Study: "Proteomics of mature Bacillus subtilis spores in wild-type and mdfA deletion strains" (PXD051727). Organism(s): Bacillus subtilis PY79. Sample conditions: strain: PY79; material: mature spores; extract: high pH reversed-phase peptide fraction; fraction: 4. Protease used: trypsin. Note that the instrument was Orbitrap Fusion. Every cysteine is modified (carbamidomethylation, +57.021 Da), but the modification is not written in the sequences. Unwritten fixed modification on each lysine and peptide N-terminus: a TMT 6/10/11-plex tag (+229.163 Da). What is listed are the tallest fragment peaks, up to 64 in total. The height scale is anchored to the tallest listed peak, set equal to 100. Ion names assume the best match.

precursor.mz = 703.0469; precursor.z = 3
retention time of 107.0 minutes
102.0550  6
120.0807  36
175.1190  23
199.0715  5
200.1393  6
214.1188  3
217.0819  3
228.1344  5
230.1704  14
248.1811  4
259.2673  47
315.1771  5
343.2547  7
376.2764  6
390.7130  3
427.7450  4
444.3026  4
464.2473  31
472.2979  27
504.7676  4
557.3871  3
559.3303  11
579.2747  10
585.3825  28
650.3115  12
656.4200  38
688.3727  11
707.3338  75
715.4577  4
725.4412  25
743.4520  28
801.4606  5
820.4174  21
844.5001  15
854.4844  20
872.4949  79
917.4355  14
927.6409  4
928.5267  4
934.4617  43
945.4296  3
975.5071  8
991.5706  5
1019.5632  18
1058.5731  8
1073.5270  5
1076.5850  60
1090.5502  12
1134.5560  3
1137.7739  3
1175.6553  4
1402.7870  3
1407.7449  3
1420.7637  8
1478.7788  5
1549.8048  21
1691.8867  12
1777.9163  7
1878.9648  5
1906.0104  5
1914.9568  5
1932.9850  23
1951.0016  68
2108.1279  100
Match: no reliable match
Neutral mass: 2106.119 Da